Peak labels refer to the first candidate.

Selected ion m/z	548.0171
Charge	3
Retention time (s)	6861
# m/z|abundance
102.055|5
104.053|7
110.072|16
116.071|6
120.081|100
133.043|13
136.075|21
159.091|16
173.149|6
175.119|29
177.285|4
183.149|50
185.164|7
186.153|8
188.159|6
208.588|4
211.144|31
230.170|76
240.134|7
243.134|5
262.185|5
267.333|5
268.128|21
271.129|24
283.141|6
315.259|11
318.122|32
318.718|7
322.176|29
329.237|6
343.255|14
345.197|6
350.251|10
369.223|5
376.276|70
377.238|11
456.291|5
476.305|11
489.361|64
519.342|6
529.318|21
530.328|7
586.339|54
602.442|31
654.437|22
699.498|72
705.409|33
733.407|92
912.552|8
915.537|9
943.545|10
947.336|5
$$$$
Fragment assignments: 120.081 is F immonium | 733.407 is b5 | 230.170 is whole tag | 699.498 is y4 | 376.276 is y1 | 489.361 is y2 | 586.339 is b4 | 183.149 is int(PL-CO) | 705.409 is a5 | 211.144 is int(PL) | 602.442 is y3 | 529.318 is b3 | 343.255 is b1 | 315.259 is a1 | 943.545 is b7 | 350.251 is y4^2
Candidate: [TMT6plex]-LADGFPLPLLK[TMT6plex]
ID confidence: 0.99
Formula: C74[13C]8H134N14[15N]2O18
Intensity explained: 65%
Bonds covered: 8 of 10
Protein match: Lipopolysaccharide-binding protein (LBP, A0A8C0T6S1)
Protein positions: 444-454
Protein's organism: Canis lupus

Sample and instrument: Source species: Canis lupus familiaris. The sample: material: cerebrospinal fluid. The proteins underwent trypsin digestion. Instrument for these spectra: Q Exactive Plus.